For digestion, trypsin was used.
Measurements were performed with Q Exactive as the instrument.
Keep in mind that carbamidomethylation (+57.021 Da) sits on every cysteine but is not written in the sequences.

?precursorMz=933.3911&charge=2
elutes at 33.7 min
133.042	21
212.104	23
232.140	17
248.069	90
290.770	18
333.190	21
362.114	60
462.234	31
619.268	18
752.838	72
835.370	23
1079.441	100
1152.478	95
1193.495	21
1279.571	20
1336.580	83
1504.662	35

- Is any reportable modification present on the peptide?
  No modifications to list.

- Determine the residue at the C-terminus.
  Arginine (R)

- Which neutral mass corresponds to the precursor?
  Evaluating 2 × (m/z − 1.00728) gives 1864.768 Da.

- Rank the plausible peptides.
  SCNPAGSIDECNVETGR
Estimated probability: 99%

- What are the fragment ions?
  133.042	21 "imm(C(cam))"
212.104	23 "int NP"
232.140	17 "y2"
248.069	90 "b2"
290.770	18 "?"
333.190	21 "y3"
362.114	60 "b3"
462.234	31 "y4"
619.268	18 "?"
752.838	72 "y14^2"
835.370	23 "y7"
1079.441	100 "y9"
1152.478	95 "?"
1193.495	21 "?"
1279.571	20 "y11"
1336.580	83 "y12"
1504.662	35 "y14"

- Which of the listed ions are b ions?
  b2 and b3.

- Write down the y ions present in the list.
  y2, y3, y4, y7, y9, y11, y12 and y14.